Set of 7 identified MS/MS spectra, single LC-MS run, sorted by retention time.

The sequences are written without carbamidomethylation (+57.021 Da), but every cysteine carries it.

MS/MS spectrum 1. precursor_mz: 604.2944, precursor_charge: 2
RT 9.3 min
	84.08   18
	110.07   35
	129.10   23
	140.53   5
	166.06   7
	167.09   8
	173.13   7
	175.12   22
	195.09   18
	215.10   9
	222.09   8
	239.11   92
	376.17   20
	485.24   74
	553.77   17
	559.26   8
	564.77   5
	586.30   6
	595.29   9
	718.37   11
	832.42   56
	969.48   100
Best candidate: THHNDSELVR - high
Interpreted peaks: 110.07 = immonium H; 175.12 = y1; 239.11 = b2; 376.17 = b3; 485.24 = y8++; 553.77 = y9++; 595.29 = parent-H2O++; 718.37 = y6; 832.42 = y7; 969.48 = y8

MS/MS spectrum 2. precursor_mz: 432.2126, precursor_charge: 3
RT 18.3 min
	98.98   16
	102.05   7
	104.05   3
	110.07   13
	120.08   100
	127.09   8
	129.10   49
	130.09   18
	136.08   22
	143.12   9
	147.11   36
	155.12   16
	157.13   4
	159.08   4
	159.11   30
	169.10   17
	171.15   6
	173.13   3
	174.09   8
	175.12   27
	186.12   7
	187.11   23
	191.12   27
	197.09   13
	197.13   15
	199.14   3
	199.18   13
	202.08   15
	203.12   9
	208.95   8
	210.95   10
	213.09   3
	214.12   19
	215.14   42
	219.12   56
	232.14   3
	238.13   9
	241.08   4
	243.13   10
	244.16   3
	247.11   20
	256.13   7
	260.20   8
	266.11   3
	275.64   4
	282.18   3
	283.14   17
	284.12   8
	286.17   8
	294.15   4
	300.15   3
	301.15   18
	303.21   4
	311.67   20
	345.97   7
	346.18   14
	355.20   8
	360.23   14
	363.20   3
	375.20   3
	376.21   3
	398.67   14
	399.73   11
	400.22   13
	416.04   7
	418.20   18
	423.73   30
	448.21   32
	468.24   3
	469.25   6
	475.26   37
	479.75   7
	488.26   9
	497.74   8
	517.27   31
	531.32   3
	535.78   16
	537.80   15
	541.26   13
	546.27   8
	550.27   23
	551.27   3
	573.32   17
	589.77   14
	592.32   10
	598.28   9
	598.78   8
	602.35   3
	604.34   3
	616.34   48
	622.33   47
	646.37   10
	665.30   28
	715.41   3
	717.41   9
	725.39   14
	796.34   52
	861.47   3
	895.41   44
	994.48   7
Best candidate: VNSVVMDSCRK - high
Interpreted peaks: 104.05 = immonium M; 129.10 = y1-H2O; 130.09 = y1-NH3; 147.11 = y1; 186.12 = a2; 197.09 = b2-NH3; 214.12 = b2; 275.64 = y4++; 283.14 = b3-H2O; 284.12 = b3-NH3; 286.17 = internal SVV; 301.15 = b3; 303.21 = y2; 398.67 = y6++; 448.21 = y7++; 497.74 = y8++; 541.26 = y9++; 550.27 = y4; 589.77 = y10-NH3++; 598.28 = y10++; 665.30 = y5; 796.34 = y6; 895.41 = y7; 994.48 = y8
Probable second peptide in the scan: M[Oxidation]VVVGEGR/2 at m/z 431.73, with 175.12 = y1; 232.14 = y2; 247.11 = b2; 346.18 = b3; 418.20 = y4; 517.27 = y5; 616.34 = y6; 715.41 = y7

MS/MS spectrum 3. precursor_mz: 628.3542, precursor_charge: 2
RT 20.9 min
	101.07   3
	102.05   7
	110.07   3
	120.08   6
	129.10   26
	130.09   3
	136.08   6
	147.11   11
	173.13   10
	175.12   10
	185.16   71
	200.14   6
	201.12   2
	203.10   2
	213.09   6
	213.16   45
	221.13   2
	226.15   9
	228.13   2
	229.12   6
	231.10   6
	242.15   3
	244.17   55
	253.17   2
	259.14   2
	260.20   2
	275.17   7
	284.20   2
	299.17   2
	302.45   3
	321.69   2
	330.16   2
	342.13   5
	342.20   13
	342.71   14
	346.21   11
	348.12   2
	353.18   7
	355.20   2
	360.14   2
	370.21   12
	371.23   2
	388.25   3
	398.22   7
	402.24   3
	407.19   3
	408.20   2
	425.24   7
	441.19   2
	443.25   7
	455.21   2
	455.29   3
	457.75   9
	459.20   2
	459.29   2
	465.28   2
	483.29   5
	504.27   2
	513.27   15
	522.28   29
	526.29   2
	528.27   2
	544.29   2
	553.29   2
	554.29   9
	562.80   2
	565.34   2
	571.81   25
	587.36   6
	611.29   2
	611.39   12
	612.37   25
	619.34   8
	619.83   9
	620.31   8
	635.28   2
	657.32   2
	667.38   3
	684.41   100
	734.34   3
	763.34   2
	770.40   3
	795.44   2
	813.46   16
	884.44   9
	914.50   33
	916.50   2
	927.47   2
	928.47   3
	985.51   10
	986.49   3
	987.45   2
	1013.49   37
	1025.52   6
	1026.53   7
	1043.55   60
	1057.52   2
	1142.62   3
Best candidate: IVETEPGKNLR - high
Interpreted peaks: 102.05 = immonium E; 175.12 = y1; 185.16 = a2; 200.14 = internal NL-CO; 201.12 = internal VE-CO; 203.10 = internal ET-CO; 213.09 = internal ET-H2O; 213.16 = b2; 228.13 = internal NL; 229.12 = internal VE; 231.10 = internal ET; 330.16 = internal VET; 342.13 = internal ETE-H2O; 342.20 = b3; 342.71 = y6++; 360.14 = internal ETE; 398.22 = y7-H2O++; 402.24 = y3; 425.24 = b4-H2O; 443.25 = b4; 457.75 = y8++; 459.20 = internal VETE; 513.27 = y9-H2O++; 522.28 = y9++; 554.29 = b5-H2O; 562.80 = y10-H2O++; 571.81 = y10++; 587.36 = y5; 619.34 = parent-H2O++; 619.83 = parent-NH3++; 667.38 = y6-NH3; 684.41 = y6; 795.44 = y7-H2O; 813.46 = y7; 914.50 = y8; 1043.55 = y9; 1142.62 = y10
Probable second peptide in the scan: LREEELNEPK/2 at m/z 628.83, with 147.11 = y1; 244.17 = y2; 528.27 = b4; 657.32 = b5; 770.40 = b6; 1013.49 = b8

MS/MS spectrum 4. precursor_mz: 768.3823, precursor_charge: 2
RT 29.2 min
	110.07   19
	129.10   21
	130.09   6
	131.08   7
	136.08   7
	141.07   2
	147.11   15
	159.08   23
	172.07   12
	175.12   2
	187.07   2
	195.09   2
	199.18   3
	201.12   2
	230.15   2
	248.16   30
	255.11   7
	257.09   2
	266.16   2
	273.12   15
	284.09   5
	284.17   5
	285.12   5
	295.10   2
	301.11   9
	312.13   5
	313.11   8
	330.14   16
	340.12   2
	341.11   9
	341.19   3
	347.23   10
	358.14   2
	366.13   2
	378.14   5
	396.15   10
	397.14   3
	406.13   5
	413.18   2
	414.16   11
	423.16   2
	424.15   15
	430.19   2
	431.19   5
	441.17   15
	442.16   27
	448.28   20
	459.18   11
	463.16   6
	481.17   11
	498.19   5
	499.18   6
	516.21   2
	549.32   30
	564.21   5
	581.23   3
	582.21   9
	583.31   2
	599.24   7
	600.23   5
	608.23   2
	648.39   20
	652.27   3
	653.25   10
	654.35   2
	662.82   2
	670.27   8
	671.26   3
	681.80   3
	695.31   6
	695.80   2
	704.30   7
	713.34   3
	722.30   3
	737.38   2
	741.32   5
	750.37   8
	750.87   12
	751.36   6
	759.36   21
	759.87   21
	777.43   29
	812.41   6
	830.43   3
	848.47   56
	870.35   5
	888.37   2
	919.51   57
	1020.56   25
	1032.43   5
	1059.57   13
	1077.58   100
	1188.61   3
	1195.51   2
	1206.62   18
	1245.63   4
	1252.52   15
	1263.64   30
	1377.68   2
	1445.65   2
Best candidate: TGNGEGTAAEVTTVTK - high
Interpreted peaks: 129.10 = y1-H2O; 130.09 = y1-NH3; 131.08 = a2; 141.07 = b2-H2O; 147.11 = y1; 159.08 = b2; 172.07 = internal GN; 187.07 = internal GE; 201.12 = internal VT; 230.15 = y2-H2O; 248.16 = y2; 255.11 = b3-H2O; 273.12 = b3; 301.11 = internal NGE; 312.13 = b4-H2O; 313.11 = b4-NH3; 330.14 = b4; 347.23 = y3; 358.14 = internal GNGE; 431.19 = a5; 441.17 = b5-H2O; 442.16 = b5-NH3; 448.28 = y4; 459.18 = b5; 498.19 = b6-H2O; 499.18 = b6-NH3; 516.21 = b6; 549.32 = y5; 599.24 = b7-H2O; 600.23 = b7-NH3; 648.39 = y6; 670.27 = b8-H2O; 671.26 = b8-NH3; 741.32 = b9-H2O; 759.87 = parent-NH3++; 777.43 = y7; 848.47 = y8; 870.35 = b10-H2O; 888.37 = b10; 919.51 = y9; 1020.56 = y10; 1059.57 = y11-H2O; 1077.58 = y11; 1188.61 = y12-H2O; 1206.62 = y12; 1245.63 = y13-H2O; 1263.64 = y13; 1377.68 = y14
Probable second peptide in the scan: SYRGEEYFYGHK/2 at m/z 768.35, with 284.17 = y2; 341.19 = y3; 722.30 = b6; 1032.43 = b8; 1195.51 = b9; 1252.52 = b10

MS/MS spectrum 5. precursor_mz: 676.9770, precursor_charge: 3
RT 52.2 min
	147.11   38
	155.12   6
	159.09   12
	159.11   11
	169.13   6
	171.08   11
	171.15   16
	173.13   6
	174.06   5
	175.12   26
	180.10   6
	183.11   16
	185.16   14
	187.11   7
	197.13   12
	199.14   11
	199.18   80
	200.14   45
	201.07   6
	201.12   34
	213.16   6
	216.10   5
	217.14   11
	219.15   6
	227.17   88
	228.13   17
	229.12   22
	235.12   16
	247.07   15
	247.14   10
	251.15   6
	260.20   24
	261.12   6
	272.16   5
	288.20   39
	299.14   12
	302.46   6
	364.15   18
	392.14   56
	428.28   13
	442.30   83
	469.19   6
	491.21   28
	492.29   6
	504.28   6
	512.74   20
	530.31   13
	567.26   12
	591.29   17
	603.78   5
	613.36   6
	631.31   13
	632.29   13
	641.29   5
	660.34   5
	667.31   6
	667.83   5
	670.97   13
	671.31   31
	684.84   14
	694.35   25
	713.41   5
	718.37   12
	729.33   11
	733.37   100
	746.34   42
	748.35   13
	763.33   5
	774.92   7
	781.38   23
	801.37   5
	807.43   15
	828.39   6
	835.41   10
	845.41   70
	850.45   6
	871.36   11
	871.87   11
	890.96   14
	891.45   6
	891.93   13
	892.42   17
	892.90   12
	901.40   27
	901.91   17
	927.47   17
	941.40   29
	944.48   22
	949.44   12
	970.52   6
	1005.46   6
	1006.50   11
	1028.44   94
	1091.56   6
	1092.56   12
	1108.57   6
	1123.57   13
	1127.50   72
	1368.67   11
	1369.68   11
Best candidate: MDSTEPPYSEARFEEIK - fairly high
Interpreted peaks: 147.11 = y1; 247.07 = b2; 260.20 = y2; 670.97 = parent-H2O+++; 671.31 = parent-NH3+++; 684.84 = y11++; 733.37 = y12++; 891.93 = y15++; 949.44 = y16++; 1108.57 = y9; 1368.67 = y11; 1369.68 = y11 M+1

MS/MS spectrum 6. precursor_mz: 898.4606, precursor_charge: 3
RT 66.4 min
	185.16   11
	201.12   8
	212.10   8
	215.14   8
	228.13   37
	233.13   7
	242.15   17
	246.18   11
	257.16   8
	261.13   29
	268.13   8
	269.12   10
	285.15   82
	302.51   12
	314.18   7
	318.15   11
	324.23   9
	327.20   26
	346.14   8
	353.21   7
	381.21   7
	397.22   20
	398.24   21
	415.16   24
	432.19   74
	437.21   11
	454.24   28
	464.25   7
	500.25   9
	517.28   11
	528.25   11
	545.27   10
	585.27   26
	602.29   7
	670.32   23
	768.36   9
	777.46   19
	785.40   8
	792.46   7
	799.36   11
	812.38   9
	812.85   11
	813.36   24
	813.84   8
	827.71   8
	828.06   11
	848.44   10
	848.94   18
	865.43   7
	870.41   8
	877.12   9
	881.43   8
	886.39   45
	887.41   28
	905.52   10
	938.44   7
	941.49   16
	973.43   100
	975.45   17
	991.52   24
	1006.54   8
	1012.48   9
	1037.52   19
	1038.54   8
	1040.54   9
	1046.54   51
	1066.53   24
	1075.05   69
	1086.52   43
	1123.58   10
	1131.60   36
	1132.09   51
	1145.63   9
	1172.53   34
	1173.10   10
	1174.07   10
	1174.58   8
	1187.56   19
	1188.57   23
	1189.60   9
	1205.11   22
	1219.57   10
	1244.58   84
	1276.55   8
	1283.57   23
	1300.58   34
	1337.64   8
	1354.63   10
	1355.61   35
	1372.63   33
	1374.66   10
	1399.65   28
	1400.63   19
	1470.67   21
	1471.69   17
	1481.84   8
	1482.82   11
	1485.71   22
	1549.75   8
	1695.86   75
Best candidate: NGLM[Oxidation]LGPNGKPLLQGTLSSETCYVK - high
Interpreted peaks: 201.12 = internal LS; 212.10 = internal PN; 215.14 = internal TL; 233.13 = internal LM[Oxidation]-CO; 242.15 = internal LQ; 246.18 = y2; 257.16 = a3; 261.13 = internal LM[Oxidation]; 268.13 = b3-NH3; 269.12 = internal GPN; 285.15 = b3; 318.15 = internal GLM[Oxidation]; 324.23 = internal PLL; 397.22 = internal PNGK; 415.16 = b4-NH3; 432.19 = b4; 517.28 = a5; 528.25 = b5-NH3; 545.27 = b5; 585.27 = b6-NH3; 602.29 = b6; 670.32 = y5; 799.36 = y6; 848.44 = y15++; 848.94 = y15++ M+1; 870.41 = b9; 886.39 = y7; 973.43 = y8; 1037.52 = y19-H2O++; 1046.54 = y19++; 1066.53 = y20-NH3++; 1075.05 = y20++; 1086.52 = y9; 1131.60 = y21++; 1187.56 = y10; 1188.57 = y10 M+1; 1205.11 = y22++; 1244.58 = y11; 1354.63 = y12-H2O; 1355.61 = y12-NH3; 1372.63 = y12; 1485.71 = y13; 1695.86 = y15

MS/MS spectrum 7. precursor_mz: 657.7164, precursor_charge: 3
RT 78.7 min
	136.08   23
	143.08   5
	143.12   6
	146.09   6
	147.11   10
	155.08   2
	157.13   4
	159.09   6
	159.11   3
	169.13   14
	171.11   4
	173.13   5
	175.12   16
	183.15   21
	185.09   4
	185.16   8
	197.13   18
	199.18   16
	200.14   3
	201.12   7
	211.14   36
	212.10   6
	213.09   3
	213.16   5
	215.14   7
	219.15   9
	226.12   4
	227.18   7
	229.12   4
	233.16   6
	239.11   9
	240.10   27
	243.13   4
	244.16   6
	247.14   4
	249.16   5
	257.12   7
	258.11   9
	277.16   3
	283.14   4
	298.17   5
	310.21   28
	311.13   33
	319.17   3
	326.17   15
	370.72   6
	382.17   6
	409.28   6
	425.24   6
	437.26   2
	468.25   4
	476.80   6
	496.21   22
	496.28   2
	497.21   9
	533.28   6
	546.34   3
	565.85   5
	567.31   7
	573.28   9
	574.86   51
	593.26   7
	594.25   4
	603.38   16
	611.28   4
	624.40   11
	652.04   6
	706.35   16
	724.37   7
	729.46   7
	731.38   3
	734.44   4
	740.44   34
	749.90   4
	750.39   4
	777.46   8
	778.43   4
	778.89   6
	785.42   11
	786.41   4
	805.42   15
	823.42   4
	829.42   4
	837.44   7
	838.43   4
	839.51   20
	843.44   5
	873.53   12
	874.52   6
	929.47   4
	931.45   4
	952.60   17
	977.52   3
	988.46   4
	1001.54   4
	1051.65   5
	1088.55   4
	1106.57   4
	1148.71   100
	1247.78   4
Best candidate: QQAADPLVPVLVHTTLIR - high
Interpreted peaks: 143.08 = internal AA; 169.13 = internal VP-CO; 175.12 = y1; 183.15 = internal PL-CO; 185.09 = internal DP-CO; 185.16 = internal LV-CO; 197.13 = internal VP; 199.18 = internal LI-CO; 211.14 = internal PL; 213.09 = internal DP; 213.16 = internal LV; 215.14 = internal TL; 227.18 = internal LI; 239.11 = b2-H2O; 240.10 = b2-NH3; 257.12 = b2; 258.11 = internal AAD; 310.21 = internal PLV; 311.13 = b3-NH3; 326.17 = internal DPL; 370.72 = y6++; 382.17 = b4-NH3; 409.28 = internal LVPV; 425.24 = internal DPLV; 476.80 = y8++; 496.21 = b5-H2O; 497.21 = b5-NH3; 546.34 = internal PVLVH; 565.85 = y10-H2O++; 574.86 = y10++; 593.26 = b6-H2O; 594.25 = b6-NH3; 603.38 = y5; 611.28 = b6; 624.40 = y11++; 652.04 = parent-NH3+++; 706.35 = b7-H2O; 724.37 = b7; 729.46 = y13++; 740.44 = y6; 805.42 = b8-H2O; 823.42 = b8; 839.51 = y7; 952.60 = y8; 1001.54 = b10-H2O; 1051.65 = y9; 1148.71 = y10; 1247.78 = y11

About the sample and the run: This one is from Nasonia vitripennis. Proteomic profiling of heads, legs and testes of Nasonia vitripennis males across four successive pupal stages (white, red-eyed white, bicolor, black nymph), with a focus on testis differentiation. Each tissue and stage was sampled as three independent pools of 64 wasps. Protein cleavage by trypsin. Data were collected on Q Exactive HF.